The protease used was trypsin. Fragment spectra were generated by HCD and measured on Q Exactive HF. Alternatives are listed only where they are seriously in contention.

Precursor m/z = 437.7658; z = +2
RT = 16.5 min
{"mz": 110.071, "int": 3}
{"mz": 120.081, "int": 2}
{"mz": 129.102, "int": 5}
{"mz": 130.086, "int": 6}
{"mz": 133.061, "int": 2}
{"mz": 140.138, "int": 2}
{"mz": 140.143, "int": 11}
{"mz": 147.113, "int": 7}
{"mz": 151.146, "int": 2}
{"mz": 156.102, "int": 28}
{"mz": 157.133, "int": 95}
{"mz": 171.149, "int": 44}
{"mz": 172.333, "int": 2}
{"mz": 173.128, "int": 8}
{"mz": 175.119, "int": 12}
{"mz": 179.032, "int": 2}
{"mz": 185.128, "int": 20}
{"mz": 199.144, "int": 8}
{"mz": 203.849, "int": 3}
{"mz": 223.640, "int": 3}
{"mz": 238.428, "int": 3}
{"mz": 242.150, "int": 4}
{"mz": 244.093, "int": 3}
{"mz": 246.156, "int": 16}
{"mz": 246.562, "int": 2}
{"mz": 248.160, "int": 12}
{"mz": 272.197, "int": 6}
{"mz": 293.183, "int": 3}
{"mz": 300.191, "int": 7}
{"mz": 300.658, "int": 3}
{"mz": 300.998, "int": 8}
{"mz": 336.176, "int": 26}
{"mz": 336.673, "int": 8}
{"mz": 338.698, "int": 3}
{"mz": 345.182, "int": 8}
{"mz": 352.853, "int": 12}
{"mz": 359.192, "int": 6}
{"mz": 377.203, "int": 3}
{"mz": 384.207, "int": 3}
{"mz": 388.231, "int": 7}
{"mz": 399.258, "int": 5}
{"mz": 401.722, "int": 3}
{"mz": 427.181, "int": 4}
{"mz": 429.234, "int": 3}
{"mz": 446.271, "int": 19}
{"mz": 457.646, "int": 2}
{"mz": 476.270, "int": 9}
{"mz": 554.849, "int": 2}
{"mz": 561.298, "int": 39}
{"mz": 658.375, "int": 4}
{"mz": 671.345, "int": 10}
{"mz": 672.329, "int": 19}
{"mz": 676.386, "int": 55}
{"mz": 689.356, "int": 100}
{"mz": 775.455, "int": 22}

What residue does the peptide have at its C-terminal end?
Lysine, i.e. K.

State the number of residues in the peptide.
7 residues long.

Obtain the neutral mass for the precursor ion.
873.517 Da, calculated as (m/z − 1.00728) × 2.

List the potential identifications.
VVK[Lactyl]VETK
Assignment confidence: good, 90%

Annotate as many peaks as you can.
129.102 is y1-H2O; 130.086 is y1-NH3; 147.113 is y1; 171.149 is a2; 199.144 is b2; 248.160 is y2; 338.698 is y5²⁺; 359.192 is y3-H2O; 377.203 is y3; 388.231 is y6²⁺; 399.258 is b3; 429.234 is K[Lactyl]VE internal; 476.270 is y4; 658.375 is y5-H2O; 676.386 is y5; 775.455 is y6